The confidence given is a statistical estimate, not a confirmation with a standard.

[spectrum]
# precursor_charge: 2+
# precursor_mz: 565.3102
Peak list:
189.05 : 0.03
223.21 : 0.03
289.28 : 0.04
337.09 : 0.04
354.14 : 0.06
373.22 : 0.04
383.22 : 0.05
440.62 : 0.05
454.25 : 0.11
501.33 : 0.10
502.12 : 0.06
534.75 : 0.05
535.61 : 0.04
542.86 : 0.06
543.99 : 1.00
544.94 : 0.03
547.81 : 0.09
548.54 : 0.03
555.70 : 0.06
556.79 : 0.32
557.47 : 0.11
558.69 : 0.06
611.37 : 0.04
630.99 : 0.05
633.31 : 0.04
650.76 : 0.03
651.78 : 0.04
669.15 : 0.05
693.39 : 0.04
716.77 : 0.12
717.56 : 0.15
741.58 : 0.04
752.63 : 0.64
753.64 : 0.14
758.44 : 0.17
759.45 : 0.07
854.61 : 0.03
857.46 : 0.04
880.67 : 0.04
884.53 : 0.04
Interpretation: no confident match
Measured neutral mass: 1128.606 Da

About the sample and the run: In terms of species, the sample is from Mus musculus. The sample: strain: 4T1; material: extracellular vesicles; treatment: vehicle (cremophor); time: 72 h; medium: EV-depleted medium with 5% FBS. Mass spectrometer used: LTQ Orbitrap Elite. The fragment scans are low resolution (about ±0.5 m/z).